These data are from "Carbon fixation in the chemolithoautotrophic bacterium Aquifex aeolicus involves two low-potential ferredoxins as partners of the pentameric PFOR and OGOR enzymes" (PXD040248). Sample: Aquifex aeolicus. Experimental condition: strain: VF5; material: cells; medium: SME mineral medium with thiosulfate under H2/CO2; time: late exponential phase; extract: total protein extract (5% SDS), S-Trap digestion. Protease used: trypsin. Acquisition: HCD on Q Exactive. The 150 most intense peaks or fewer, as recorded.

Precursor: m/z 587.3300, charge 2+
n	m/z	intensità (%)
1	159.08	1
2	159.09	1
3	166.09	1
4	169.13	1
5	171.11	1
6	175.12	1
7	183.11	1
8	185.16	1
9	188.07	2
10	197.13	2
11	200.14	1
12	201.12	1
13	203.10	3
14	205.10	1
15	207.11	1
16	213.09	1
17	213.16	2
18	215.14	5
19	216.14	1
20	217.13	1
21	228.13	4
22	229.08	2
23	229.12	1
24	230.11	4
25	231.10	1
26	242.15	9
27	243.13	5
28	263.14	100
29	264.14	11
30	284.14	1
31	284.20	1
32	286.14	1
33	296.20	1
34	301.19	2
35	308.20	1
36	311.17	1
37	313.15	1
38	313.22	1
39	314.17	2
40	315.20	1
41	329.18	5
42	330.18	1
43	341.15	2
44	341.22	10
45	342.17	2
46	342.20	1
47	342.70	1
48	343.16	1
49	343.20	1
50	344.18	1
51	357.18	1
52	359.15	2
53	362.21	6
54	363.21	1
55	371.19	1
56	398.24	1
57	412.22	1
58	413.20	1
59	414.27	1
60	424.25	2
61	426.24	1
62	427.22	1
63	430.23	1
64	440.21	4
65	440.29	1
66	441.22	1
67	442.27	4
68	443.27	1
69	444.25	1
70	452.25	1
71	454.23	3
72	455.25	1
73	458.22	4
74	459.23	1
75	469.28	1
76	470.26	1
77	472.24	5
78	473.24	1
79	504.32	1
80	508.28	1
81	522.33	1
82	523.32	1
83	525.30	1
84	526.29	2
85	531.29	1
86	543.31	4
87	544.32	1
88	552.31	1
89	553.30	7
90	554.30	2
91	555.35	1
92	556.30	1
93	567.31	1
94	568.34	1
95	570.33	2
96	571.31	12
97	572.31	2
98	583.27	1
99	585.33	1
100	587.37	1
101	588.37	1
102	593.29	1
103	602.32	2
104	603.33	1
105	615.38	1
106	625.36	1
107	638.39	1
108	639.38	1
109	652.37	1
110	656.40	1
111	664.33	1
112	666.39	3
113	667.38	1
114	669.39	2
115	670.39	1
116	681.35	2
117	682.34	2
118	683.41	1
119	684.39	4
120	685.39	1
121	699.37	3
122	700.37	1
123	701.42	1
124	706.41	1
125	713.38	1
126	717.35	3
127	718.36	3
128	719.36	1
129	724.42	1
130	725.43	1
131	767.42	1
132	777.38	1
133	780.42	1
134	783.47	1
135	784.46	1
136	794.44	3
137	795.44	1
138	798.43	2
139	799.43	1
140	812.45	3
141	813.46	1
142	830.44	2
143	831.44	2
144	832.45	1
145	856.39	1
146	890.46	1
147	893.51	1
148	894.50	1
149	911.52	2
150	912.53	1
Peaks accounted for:
y1	166.09
y2	263.14
y3	362.21
b2	243.13
b3	344.18
b5	472.24
b6	571.31
b7	684.39
b8	812.45
b9	911.52
b5-H2O	454.23
b6-H2O	553.30
b7-H2O	666.39
b8-H2O	794.44
b9-H2O	893.51
a2	215.14
a5	444.25
a6	543.31
a7	656.40
a8	784.46
internal TG	159.08
internal VP-CO	169.13
internal AV	171.11
internal VI-CO	185.16
internal VP	197.13
internal QV-CO	200.14
internal ET-CO	203.10
internal ET-H2O	213.09
internal VI	213.16
internal QV	228.13
internal TGA	230.11
internal ET	231.10
internal IQ	242.15
internal AVI	284.20
internal TGAV	329.18
internal VIQ	341.22
internal ETGA	359.15
internal VIQV	440.29
a2 iso1	216.14
y2 iso1	264.14
internal TGAV iso1	330.18
y3 iso1	363.21
b5 iso1	473.24
a6 iso1	544.32
b6-H2O iso1	554.30
b6 iso1	572.31
b7-H2O iso1	667.38
b7 iso1	685.39
b8-H2O iso1	795.44
b8 iso1	813.46
Suggested sequence: LETGAVIQVPF
Assignment confidence: 99%
Chemical formula: C55H88N12O16; Monoisotopic mass: 1172.6441 Da; Matched intensity: 67%; Bond coverage: 8 of 10; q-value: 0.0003; From protein: Elongation factor P (efp, O67376); Position in protein: 157-167; Organism: Aquifex aeolicus; Specificity: one end was not made by the enzyme; Order taken from the database: L1-E2, G4-A5